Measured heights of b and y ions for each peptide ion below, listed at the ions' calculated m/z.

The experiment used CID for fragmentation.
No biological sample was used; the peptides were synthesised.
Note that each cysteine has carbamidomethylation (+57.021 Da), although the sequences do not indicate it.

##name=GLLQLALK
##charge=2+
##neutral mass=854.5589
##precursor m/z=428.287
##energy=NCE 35
idx|m/z|相対強度|帰属
1|147.11|16|y1+
2|171.11|20|b2+
3|260.20|28|y2+
4|284.20|18|b3+
5|286.69|3|y5++
6|331.23|14|y3+
7|343.23|96|y6++
8|399.78|53|y7++
9|412.26|20|b4+
10|444.32|20|y4+
11|525.34|14|b5+
12|572.38|45|y5+
13|596.38|30|b6+
14|685.46|100|y6+
15|709.46|38|b7+
//

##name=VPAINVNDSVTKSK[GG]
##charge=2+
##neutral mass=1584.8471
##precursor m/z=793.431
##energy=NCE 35
idx|m/z|相対強度|帰属
1|261.16|12|y1+
2|268.17|10|b3+
3|348.19|33|y2+
4|381.25|8|b4+
5|439.73|3|y7++
6|476.28|23|y3+
7|495.29|21|b5+
8|496.75|5|y8++
9|546.29|4|y9++
10|577.33|55|y4+
11|594.36|21|b6+
12|603.31|10|y10++
13|619.84|4|b12++
14|659.85|11|y11++
15|663.36|7|b13++
16|676.40|15|y5+
17|695.37|29|y12++
18|708.40|19|b7+
19|743.90|100|y13++
20|763.43|55|y6+
21|823.43|36|b8+
22|878.46|21|y7+
23|910.46|6|b9+
24|992.50|77|y8+
25|1009.53|17|b10+
26|1091.57|27|y9+
27|1110.58|8|b11+
28|1205.61|65|y10+
29|1238.67|31|b12+
30|1318.70|10|y11+
31|1325.71|20|b13+
32|1389.73|12|y12+
//

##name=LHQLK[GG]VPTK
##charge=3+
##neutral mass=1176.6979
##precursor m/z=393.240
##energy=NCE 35
idx|m/z|相対強度|帰属
1|147.11|5|y1+
2|173.11|3|y3++
3|222.64|3|y4++
4|246.65|1|b4++
5|248.16|5|y2+
6|251.15|17|b2+
7|343.71|19|y5++
8|345.21|100|y3+
9|367.72|59|b5++
10|379.21|16|b3+
11|400.26|4|y6++
12|417.25|69|b6++
13|444.28|47|y4+
14|464.28|5|y7++
15|465.78|5|b7++
16|492.29|27|b4+
17|516.30|11|b8++
18|532.81|34|y8++
19|686.42|2|y5+
20|734.43|5|b5+
21|833.50|2|b6+
//

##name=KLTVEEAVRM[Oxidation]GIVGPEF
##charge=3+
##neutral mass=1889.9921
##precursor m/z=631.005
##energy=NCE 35
idx|m/z|相対強度|帰属
1|392.18|5|y3+
2|449.20|24|y4+
3|513.80|3|b9++
4|548.27|31|y5+
5|560.79|1|y10++
6|587.32|3|b10++
7|615.83|2|b11++
8|672.37|33|b12++
9|721.91|96|b13++
10|750.42|27|b14++
11|798.94|2|b15++
12|825.41|1|y15++
13|863.46|100|b16++
14|865.41|4|y8+
15|881.96|2|y16++
//